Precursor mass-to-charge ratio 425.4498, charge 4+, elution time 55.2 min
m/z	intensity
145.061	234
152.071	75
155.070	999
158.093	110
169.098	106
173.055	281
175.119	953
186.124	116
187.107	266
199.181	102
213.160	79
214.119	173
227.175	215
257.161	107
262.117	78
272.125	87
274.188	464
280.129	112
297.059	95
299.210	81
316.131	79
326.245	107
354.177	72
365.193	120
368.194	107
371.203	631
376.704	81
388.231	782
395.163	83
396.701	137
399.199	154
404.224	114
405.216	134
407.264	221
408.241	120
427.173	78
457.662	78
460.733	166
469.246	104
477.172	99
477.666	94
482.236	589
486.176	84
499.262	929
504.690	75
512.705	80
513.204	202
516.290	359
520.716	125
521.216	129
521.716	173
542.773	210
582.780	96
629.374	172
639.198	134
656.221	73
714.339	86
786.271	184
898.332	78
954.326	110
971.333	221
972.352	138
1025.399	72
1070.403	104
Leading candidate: GDVNDNFQGVLQNVR with an aluminium ion in place of three protons (+23.958 Da) (unlocalised) (prob. 0.90)
Source protein: Thrombospondin-1 (Thbs1, P35441)
Position in protein: 202-216
Precursor neutral mass: 1697.770 Da
Assignments:
175.12,y1
499.26,y4-NH3
388.23,y3
371.20,y3-NH3
274.19,y2
516.29,y4
173.06,b2
145.06,a2
971.33,b9
786.27,b7
214.12,int VN
629.37,y5
639.20,b6
186.12,int VN-CO
158.09,y1-NH3
954.33,b9-NH3
257.16,y2-NH3
1070.40,b10
272.13,b3
714.34,y12++
213.16,int VL
262.12,int NF

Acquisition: Origin (species): Mus musculus. The proteins had been digested by trypsin. Setup: Q Exactive HF, HCD.